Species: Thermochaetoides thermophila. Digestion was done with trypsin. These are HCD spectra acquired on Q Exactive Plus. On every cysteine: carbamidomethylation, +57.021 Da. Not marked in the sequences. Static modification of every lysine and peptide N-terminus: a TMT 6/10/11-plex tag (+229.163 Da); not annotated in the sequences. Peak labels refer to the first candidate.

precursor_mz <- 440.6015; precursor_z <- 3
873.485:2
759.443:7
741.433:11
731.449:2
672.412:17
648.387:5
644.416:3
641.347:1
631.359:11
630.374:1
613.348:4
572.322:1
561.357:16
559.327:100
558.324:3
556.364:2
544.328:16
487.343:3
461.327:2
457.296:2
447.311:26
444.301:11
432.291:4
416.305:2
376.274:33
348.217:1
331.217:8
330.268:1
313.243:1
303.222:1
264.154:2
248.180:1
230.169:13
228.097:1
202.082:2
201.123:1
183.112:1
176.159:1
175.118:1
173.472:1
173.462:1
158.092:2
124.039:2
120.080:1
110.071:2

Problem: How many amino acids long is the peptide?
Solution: It contains 8 residues.

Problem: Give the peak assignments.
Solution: y1 +K = 376.274, y2 +A = 447.311, y3 +N = 561.357, y4 +S = 648.387, b1 +T = 331.217, b2 +L = 444.301, b3 +D = 559.327, b4 +L = 672.412, b5 +S = 759.443, b6 +N = 873.485, y3-NH3 = 544.328, y4-H2O = 630.374, y4-NH3 = 631.359, b5-H2O = 741.433, a1 = 303.222, a2 = 416.305, a4 = 644.416, a5 = 731.449, LS-H2O internal = 183.112, LS internal = 201.123, SN internal = 202.082, whole tag = 230.169

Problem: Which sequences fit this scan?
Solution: TLDLSNAK
Confidence: 99%

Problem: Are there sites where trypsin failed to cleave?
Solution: No, none.